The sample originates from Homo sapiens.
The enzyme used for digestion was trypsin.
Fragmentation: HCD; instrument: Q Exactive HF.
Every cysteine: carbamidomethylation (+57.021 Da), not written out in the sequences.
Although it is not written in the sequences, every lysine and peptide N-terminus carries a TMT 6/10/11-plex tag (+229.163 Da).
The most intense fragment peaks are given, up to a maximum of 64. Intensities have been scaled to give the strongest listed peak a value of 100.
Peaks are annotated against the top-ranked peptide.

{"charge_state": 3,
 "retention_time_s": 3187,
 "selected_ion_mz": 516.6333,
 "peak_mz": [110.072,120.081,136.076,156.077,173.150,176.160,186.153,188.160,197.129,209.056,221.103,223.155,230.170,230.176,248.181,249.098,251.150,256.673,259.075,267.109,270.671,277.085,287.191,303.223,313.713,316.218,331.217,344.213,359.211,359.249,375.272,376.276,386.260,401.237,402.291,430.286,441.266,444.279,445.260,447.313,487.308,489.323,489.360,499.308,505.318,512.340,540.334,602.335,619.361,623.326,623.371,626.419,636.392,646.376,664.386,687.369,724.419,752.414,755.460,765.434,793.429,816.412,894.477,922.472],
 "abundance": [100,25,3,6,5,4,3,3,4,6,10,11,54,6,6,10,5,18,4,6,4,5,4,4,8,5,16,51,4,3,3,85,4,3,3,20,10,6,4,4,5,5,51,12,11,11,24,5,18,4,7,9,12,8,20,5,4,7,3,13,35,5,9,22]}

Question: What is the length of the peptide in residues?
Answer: It has 9 residues.

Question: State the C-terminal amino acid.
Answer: K, lysine.

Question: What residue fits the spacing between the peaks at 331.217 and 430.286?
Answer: It works out to 99.069, which fits valine (V) (residue mass 99.068).

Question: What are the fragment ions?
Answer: y1 376.276, y2 489.360, y3 626.419, y3++ 313.713, y4 755.460, b1 331.217, b2 430.286, b4 664.386, b5 793.429, b6 922.472, y1-NH3 359.249, b3-H2O 499.308, b4-H2O 646.376, a1 303.223, a2 402.291, a3 489.323, a4 636.392, a5 765.434, a6 894.477, internal HI-CO 223.155, internal EH-H2O 249.098, internal HI 251.150, internal EH 267.109, imm. H 110.072, imm. F 120.081, whole tag 230.170

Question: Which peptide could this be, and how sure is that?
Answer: TVSFEEHIK, probability 0.99
Likely also present: NPVM(ox)ELNEK/3 at m/z 516.62, with b2 441.266, y2 505.318, b3 540.334, y3 619.361, b4 687.369, b5 816.412